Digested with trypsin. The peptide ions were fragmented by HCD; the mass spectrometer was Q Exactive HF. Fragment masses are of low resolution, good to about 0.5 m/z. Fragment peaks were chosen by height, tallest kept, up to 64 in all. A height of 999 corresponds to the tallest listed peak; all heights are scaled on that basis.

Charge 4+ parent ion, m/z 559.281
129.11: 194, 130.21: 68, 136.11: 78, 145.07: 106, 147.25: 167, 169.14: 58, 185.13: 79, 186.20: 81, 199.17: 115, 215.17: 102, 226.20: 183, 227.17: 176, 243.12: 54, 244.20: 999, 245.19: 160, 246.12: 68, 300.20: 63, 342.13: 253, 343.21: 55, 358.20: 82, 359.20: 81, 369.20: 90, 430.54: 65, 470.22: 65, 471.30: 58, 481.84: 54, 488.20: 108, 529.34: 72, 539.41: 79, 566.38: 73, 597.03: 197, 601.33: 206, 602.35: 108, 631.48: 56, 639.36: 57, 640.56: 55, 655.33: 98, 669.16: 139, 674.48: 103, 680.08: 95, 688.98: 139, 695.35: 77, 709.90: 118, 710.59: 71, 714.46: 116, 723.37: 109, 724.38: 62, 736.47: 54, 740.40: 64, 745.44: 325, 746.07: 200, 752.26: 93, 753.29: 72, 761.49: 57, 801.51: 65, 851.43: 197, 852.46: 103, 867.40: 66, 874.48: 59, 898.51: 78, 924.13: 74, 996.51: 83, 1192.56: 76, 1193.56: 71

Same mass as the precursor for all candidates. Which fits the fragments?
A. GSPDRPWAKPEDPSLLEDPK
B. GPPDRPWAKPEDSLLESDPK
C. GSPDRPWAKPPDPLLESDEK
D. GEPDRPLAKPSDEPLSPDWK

Best fit: A
Matched b and y ion counts: 13 for A, 8 for B, 4 for C and 3 for D.

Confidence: secure
Fragment annotation:
y1-H2O	129.11
b2	145.07
y1	147.25
y2-H2O	226.20
y2	244.20
y3-NH3	342.13
y3	359.20
y4-H2O	470.22
y4	488.20
y5	601.33
y5+i	602.35
b12(2+)	669.16
y6	714.46
y7	801.51
b8	867.40
y8	898.51